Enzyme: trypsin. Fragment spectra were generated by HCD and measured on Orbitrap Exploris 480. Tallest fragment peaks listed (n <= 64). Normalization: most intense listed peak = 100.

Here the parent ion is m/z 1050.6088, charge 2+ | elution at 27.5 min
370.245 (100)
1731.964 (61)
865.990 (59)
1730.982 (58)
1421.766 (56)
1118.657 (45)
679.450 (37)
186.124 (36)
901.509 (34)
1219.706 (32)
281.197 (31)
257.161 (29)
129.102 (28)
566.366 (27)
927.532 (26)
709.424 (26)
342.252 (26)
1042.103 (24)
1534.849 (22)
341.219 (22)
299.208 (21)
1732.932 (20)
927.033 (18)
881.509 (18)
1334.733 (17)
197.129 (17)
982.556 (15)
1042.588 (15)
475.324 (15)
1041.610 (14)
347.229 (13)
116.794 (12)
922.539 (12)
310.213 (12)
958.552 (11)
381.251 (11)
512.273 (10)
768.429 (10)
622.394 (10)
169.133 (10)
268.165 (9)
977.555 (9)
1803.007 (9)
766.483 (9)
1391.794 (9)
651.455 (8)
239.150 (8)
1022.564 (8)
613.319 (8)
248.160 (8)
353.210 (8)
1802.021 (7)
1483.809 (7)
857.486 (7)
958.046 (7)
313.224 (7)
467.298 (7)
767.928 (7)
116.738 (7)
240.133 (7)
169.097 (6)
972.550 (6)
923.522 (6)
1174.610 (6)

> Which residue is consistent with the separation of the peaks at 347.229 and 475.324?
With a residue mass of 128.095, lysine (K) matches the gap of 128.095.

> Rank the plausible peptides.
GKIAPVISDTPVNVSFKVTK
Conf.: firm, 99%
Other possibilities: none

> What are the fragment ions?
[(370.25, "b4"), (865.99, "y16^2"), (1730.98, "y16"), (1421.77, "y13"), (1118.66, "y10"), (679.45, "b7"), (186.12, "b2"), (901.51, "y17^2"), (1219.71, "y11"), (281.20, "b3-18"), (129.10, "y1-18"), (566.37, "b6"), (927.53, "b18^2 isotope"), (709.42, "y6"), (342.25, "a4"), (1042.10, "precursor-17^2"), (1534.85, "y14"), (299.21, "b3"), (927.03, "b18^2"), (881.51, "b9"), (1334.73, "y12"), (197.13, "internal-PV"), (982.56, "b10"), (475.32, "y4"), (1041.61, "precursor-18^2"), (347.23, "y3"), (922.54, "y8"), (310.21, "internal-PVI"), (958.55, "y18^2 isotope"), (381.25, "internal-IAPV"), (512.27, "internal-PVISD"), (768.43, "y14^2 isotope"), (622.39, "y5"), (169.13, "internal-PV-28"), (268.17, "internal-APV"), (977.56, "b19^2"), (766.48, "b8"), (1391.79, "b14"), (651.46, "a7"), (613.32, "internal-PVISDT"), (248.16, "y2"), (1802.02, "y17"), (958.05, "y18^2"), (313.22, "internal-KIA"), (467.30, "b5"), (767.93, "y14^2"), (169.10, "b2-17")]

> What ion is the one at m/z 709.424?
That peak, m/z 709.424, is y6: the last 6 residues (SFKVTK), charge 1+.

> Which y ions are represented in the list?
y2, y3, y4, y5, y6, y8, y10, y11, y12, y13, y14, y16, y17 and y18.

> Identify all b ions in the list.
b2, b3, b4, b5, b6, b7, b8, b9, b10, b14, b18 and b19.

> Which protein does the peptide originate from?
Beta-hexosaminidase Amuc_2136 (Amuc_2136, B2UPR7), residues 66 to 85.